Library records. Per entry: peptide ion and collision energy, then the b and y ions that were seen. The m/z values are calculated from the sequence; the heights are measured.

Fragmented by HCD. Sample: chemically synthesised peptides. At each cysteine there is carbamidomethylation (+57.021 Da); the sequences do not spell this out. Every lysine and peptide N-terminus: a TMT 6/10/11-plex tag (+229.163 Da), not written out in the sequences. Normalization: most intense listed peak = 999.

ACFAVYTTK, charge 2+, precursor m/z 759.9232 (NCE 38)
301.207  519 (b1)
376.276  529 (y1)
461.238  559 (b2)
477.323  380 (y2)
578.371  539 (y3)
608.306  549 (b3)
679.344  999 (b4)
741.434  769 (y4)
778.412  929 (b5)
840.503  340 (y5)
911.540  270 (y6)
941.475  350 (b6)
1042.523  220 (b7)
1058.608  130 (y7)
1143.571  60 (b8)
1218.639  160 (y8)

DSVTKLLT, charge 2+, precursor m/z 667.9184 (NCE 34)
345.197  250 (b1)
432.229  100 (b2)
495.305  420 (b5 2+)
531.298  100 (b3)
551.847  899 (b6 2+)
608.389  999 (b7 2+)
632.345  60 (b4)
703.492  40 (y4)
804.539  60 (y5)
903.608  20 (y6)
990.640  60 (y7)

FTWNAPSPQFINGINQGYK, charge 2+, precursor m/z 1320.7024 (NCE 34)
376.276  230 (y1)
377.239  220 (b1)
478.286  310 (b2)
539.339  90 (y2)
596.361  280 (y3)
664.366  200 (b3)
724.419  120 (y4)
778.409  769 (b4)
804.441  90 (y12 2+)
838.462  430 (y5)
849.446  999 (b5)
896.483  120 (y14 2+)
1008.568  180 (y7)
1033.530  340 (b7)
1122.610  300 (y8)
1235.695  100 (y9)
1405.710  100 (b10)
1518.794  90 (b11)
1607.874  180 (y12)
1791.959  180 (y14)

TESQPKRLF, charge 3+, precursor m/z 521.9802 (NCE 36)
166.086  557 (y1)
331.218  210 (b1)
435.271  452 (y3)
445.295  273 (y5 2+)
460.260  862 (b2)
547.292  789 (b3)
552.840  999 (y7 2+)
565.335  715 (b6 2+)
617.361  337 (y8 2+)
675.351  746 (b4)
889.582  294 (y5)

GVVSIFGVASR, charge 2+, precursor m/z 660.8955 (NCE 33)
175.119  829 (y1)
262.151  110 (y2)
287.192  420 (b1)
333.188  100 (y3)
386.260  939 (b2)
432.257  60 (y4)
485.328  629 (b3)
489.278  230 (y5)
572.361  609 (b4)
636.346  460 (y6)
685.445  999 (b5)
749.430  310 (y7)
832.513  300 (b6)
836.462  619 (y8)
889.534  739 (b7)
935.531  659 (y9)
988.603  450 (b8)
1034.599  120 (y10)
1059.640  310 (b9)
1146.672  270 (b10)

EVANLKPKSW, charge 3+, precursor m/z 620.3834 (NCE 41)
205.097  20 (y1)
359.213  509 (b1)
458.281  290 (b2)
529.318  250 (b3)
552.352  90 (y5 2+)
557.355  330 (b6 2+)
605.882  10 (b7 2+)
608.895  50 (y6 2+)
643.361  470 (b4)
649.387  90 (y3)
665.916  60 (y7 2+)
701.435  90 (y8 2+)
746.440  999 (y4)
750.969  100 (y9 2+)
756.445  270 (b5)
1103.698  50 (y5)
1113.703  40 (b6)
1216.782  10 (y6)
1401.862  10 (y8)

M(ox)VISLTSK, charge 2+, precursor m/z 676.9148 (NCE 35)
376.276  518 (y1)
377.206  370 (b1)
463.308  592 (y2)
476.274  222 (b2)
564.355  703 (y3)
589.358  148 (b3)
764.472  999 (y5)
789.474  74 (b5)
877.556  629 (y6)
976.624  444 (y7)

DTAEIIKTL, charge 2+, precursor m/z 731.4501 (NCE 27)
345.197  470 (b1)
446.245  200 (b2)
517.282  120 (b3)
590.407  280 (y3)
615.379  999 (b7 2+)
646.325  350 (b4)
665.903  739 (b8 2+)
703.492  230 (y4)
759.409  260 (b5)
816.576  170 (y5)
872.493  170 (b6)
945.618  60 (y6)
1016.655  70 (y7)
1117.703  110 (y8)

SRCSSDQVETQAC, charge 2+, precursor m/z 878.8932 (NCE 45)
179.048  430 (y1)
250.086  120 (y2)
317.202  40 (b1)
461.716  999 (b6 2+)
473.303  40 (b2)
525.745  380 (b7 2+)
575.280  90 (b8 2+)
639.801  130 (b9 2+)
690.325  20 (b10 2+)
720.366  10 (b4)
807.398  20 (b5)
922.425  330 (b6)
1050.484  70 (b7)
1149.552  10 (b8)
1278.595  20 (b9)

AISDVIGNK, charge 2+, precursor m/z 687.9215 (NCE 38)
301.207  679 (b1)
376.276  420 (y1)
414.291  380 (b2)
490.319  130 (y2)
501.323  90 (b3)
547.340  589 (y3)
616.350  999 (b4)
660.424  400 (y4)
715.419  450 (b5)
759.493  360 (y5)
828.503  280 (b6)
874.520  100 (y6)
885.524  100 (b7)
961.552  340 (y7)
999.567  70 (b8)
1074.636  170 (y8)

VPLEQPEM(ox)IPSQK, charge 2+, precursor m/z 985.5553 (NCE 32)
329.239  921 (b1)
376.276  125 (y1)
426.291  31 (b2)
504.334  62 (y2)
539.375  78 (b3)
587.821  31 (y8 2+)
591.366  31 (y3)
668.418  234 (b4)
688.419  999 (y4)
796.477  312 (b5)
801.503  109 (y5)
821.440  187 (y12 2+)
948.539  31 (y6)
1022.572  47 (b7)
1077.581  16 (y7)
1169.607  47 (b8)
1174.634  234 (y8)
1282.691  62 (b9)
1302.693  31 (y9)
1431.735  16 (y10)
1641.872  140 (y12)